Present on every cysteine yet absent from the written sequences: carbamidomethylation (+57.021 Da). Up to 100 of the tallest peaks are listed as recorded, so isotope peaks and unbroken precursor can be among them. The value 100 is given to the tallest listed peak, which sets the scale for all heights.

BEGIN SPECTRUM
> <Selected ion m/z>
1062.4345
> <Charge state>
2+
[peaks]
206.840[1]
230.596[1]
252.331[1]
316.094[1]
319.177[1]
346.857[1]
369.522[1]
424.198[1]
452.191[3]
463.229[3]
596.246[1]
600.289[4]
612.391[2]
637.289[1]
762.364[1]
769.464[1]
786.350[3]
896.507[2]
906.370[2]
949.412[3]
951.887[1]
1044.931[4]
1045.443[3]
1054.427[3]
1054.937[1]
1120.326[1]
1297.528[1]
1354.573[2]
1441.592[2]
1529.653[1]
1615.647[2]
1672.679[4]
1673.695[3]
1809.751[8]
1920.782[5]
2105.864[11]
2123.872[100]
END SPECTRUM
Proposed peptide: GEQHGSSSGSSSSYGQ(deam)HGSGSR, good
Molecular formula: C81H122N30O38
Mass error: +0.4 ppm
Intensity explained: 78%
Bonds covered: 12 of 21
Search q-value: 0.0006
Organism: Homo sapiens
Order not fixed by the main ion series: G1-Q3, G15-Q16, G18-S19, G20-R22
Fragment annotation: parent = 2123.872 | y19 = 1809.751 | y20-NH3 = 1920.782 | y18 = 1672.679 | y6 = 600.289 | y18+i = 1673.695 | y9 = 949.412 | b4 = 452.191 | y5 = 463.229 | y8 = 786.350 | y14 = 1354.573 | y15 = 1441.592 | y17 = 1615.647 | b6 = 596.246 | a4 = 424.198 | y13 = 1297.528 | y3 = 319.177

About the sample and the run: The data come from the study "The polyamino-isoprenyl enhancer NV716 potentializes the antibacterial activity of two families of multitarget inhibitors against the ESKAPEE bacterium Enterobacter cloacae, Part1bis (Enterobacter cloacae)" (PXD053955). The sample is from Enterobacter cloacae. Conditions of this sample: strain: ATCC 23355; material: cell lysate; extract: streptavidin enrichment of click-labelled proteins. Protein cleavage by trypsin. The experiment used Q Exactive Plus as its mass spectrometer. Fragments with a clear isotope pattern were recalculated as singly charged ions.